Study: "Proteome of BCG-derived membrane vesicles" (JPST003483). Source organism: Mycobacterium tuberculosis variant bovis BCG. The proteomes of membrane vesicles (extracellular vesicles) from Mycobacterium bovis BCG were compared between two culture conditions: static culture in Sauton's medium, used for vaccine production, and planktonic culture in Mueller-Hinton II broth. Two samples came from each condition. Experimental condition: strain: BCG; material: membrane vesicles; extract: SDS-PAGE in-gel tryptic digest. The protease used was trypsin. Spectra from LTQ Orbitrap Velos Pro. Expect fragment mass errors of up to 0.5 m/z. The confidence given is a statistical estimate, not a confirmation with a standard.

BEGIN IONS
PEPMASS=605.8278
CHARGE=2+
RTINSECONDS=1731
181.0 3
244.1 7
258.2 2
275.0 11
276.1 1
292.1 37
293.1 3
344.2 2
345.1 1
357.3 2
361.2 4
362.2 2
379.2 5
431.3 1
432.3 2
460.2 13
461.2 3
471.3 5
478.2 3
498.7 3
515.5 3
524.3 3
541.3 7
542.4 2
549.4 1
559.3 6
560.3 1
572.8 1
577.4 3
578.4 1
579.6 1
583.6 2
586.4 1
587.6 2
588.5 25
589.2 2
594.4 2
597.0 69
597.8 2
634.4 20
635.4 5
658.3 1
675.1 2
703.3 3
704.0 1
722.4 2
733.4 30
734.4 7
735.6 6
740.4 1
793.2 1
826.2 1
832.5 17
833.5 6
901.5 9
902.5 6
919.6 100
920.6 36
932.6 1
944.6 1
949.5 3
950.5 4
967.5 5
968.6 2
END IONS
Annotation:
244.1 → y2 +PK
357.3 → y3 +L
471.3 → y4 +N
634.4 → y5 +Y
733.4 → y6 +V
832.5 → y7 +V
919.6 → y8 +S
524.3 → y9^2+ +Q
292.1 → b2 +YQ
379.2 → b3 +S
478.2 → b4 +V
577.4 → b5 +V
740.4 → b6 +Y
967.5 → b8 +NL
901.5 → y8-H2O
275.0 → b2-NH3
361.2 → b3-H2O
460.2 → b4-H2O
559.3 → b5-H2O
949.5 → b8-H2O
950.5 → b8-NH3
597.0 → p-H2O^2+
578.4 → b5 isotope
635.4 → y5 isotope
734.4 → y6 isotope
833.5 → y7 isotope
920.6 → y8 isotope
968.6 → b8 isotope
Top candidate: YQSVVYNLPK
Estimated confidence: confident
Next best: none found
Mods: none | Precursor error: +1.4 ppm | Bond coverage: 8 of 9 | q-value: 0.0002 | Protein match: ESX-5 secretion system protein EccC5 (eccC5, P9WNA5) | Species: Mycobacterium tuberculosis | Measured neutral mass: 1209.641 Da